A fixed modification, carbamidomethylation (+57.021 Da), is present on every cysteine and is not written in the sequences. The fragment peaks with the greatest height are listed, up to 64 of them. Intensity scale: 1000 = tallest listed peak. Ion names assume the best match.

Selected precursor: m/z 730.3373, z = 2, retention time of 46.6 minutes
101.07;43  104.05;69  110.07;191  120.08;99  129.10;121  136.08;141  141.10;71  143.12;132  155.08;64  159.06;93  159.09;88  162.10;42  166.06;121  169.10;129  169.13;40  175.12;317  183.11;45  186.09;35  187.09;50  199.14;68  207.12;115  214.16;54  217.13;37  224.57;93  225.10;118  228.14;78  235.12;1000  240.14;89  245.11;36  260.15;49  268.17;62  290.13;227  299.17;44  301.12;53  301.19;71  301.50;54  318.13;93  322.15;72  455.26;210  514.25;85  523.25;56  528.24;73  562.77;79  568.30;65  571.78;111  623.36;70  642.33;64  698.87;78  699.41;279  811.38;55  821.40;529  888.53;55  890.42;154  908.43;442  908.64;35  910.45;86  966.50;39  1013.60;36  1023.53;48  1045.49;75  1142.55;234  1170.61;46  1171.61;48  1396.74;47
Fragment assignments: y1 = 175.12 | y7 = 821.40 | y8 = 908.43 | y9 = 1045.49 | y9(2+) = 523.25 | y10 = 1142.55 | y10(2+) = 571.78 | b2 = 318.13 | y8-H2O = 890.42 | y9-H2O(2+) = 514.25 | y10-H2O(2+) = 562.77 | a2 = 290.13 | internal PHS = 322.15 | imm(M) = 104.05 | imm(H) = 110.07 | imm(F) = 120.08 | imm(W) = 159.09
ID: MWPHSPMVGFDR
Match confidence: 90%
Alternatives: none
Formula: C66H94N18O16S2; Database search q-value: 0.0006; Measured neutral mass: 1458.660 Da; Order not shown by the fragments: M1-W2, P6-D11

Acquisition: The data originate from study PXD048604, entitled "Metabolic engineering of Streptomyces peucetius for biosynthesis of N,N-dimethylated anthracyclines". Sampled organism(s): Streptomyces peucetius subsp. caesius. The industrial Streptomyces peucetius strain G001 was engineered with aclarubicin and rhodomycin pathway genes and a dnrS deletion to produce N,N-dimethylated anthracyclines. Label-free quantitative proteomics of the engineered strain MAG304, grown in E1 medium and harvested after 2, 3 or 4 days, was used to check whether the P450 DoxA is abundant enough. Peptides were generated by digestion with trypsin. Peptides were fragmented with HCD and the spectra were recorded on Q Exactive HF.